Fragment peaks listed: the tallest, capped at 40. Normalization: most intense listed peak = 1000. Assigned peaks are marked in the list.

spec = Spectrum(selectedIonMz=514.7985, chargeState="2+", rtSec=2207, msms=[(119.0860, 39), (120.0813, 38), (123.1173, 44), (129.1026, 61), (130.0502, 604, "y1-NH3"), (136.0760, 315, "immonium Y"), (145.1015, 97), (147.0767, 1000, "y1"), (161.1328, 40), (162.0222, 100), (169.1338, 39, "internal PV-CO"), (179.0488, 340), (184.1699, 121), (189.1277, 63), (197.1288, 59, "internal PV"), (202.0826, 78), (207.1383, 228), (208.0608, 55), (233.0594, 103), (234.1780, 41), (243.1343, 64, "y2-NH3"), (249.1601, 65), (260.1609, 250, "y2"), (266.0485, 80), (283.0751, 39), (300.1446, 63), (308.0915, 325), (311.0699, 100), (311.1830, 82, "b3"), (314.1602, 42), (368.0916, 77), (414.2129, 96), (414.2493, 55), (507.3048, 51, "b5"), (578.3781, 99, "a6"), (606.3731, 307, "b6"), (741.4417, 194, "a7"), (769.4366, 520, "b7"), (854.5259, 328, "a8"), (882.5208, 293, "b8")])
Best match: GPRPVVYLQ
Match probability: 99%
Molecular formula: C48H77N13O12
Backbone bonds with an ion: 5 of 8
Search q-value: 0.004
Source protein: Lysosomal acid lipase/cholesteryl ester hydrolase (Lipa, Q9Z0M5)
Measured neutral mass: 1027.582 Da
Order not shown by the fragments: G1-R3, P4-V5

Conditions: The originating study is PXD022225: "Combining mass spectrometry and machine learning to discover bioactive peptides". Sampled organism(s): Mus musculus. Enzyme field: none; sample not digested. Frag. method: HCD.